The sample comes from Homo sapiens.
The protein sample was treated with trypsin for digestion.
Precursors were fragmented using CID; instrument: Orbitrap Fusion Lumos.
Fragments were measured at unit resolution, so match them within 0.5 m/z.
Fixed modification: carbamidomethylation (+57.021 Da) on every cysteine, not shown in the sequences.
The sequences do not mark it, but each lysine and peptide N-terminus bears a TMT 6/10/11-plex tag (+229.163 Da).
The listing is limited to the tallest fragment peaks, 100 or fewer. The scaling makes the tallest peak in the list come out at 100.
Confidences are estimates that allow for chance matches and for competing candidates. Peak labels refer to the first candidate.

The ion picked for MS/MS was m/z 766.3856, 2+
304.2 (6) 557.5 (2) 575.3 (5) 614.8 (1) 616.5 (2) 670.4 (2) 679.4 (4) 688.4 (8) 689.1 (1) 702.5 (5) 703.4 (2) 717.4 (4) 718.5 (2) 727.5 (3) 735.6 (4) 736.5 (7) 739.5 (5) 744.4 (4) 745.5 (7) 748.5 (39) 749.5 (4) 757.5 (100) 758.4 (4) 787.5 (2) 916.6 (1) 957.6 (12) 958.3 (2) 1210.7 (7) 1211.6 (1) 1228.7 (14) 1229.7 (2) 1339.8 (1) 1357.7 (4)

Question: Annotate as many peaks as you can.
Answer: 304.2: y2+ | 575.3: y4+ | 616.5: b3+ | 679.4: b9++ | 717.4: a4+ | 727.5: b4-H2O+ | 745.5: b4+ | 757.5: precursor-H2O++ | 957.6: b6+ | 1210.7: b8-H2O+ | 1228.7: b8+ | 1229.7: b8+ isotope | 1357.7: b9+

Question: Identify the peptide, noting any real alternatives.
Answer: RTEEPDRDER, high

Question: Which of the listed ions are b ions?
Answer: b3, b4, b6, b8 and b9.

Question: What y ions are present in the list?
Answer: y2 and y4.

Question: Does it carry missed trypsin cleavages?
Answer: missed=2; after R1 and R7.